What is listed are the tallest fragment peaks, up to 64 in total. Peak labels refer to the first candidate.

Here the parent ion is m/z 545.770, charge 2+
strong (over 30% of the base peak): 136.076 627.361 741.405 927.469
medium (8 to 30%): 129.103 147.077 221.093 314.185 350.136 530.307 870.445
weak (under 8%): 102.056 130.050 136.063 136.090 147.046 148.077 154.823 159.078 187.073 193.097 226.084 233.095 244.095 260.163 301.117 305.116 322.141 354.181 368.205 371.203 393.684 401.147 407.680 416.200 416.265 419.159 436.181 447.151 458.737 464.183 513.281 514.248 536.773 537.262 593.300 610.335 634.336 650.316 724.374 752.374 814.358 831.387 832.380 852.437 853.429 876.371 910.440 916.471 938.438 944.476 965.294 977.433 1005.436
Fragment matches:
ion	m/z
y1 +Q	147.077
y2 +L	260.163
y3 +R	416.265
y4 +N	530.307
y5 +P	627.361
y5(2+)	314.185
y6 +N	741.405
y6(2+)	371.203
y7 +E	870.445
y8 +G	927.469
b2 +YG	221.093
b3 +E	350.136
b4 +N	464.183
b7 +PNR	831.387
b7(2+)	416.200
b8 +L	944.476
y1-NH3	130.050
y4-NH3	513.281
y5-NH3	610.335
y6-NH3	724.374
y7-H2O	852.437
y7-NH3	853.429
y8-NH3	910.440
b4-NH3	447.151
b7-NH3	814.358
b7-NH3(2+)	407.680
a2	193.097
a3	322.141
a8	916.471
precursor-H2O(2+)	536.773
precursor-NH3(2+)	537.262
GE-CO internal	159.078
GE internal	187.073
EN-H2O internal	226.084
EN internal	244.095
GEN internal	301.117
PNR internal	368.205
immonium E	102.056
immonium Y	136.076
Candidates:
#1 YGENPNRLQ 0.99
Modifications: none
Calculated monoisotopic mass: 1089.5203 Da
Share of listed intensity explained: 86%
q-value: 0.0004
Neutral mass: 1089.525 Da
Specificity: one end was not made by the enzyme
Stretches of unproven order: none

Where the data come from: The analysed material came from Desulfofundulus sp. TPOSR. Experimental condition: strain: TPOSR (DSM 110707); genome: GCF_011393055.1; material: cells; treatment: methanol (20 mM) as electron donor; time: mid-exponential phase. Protease used: trypsin. The peptide ions were fragmented by HCD; the mass spectrometer was Orbitrap Exploris 480.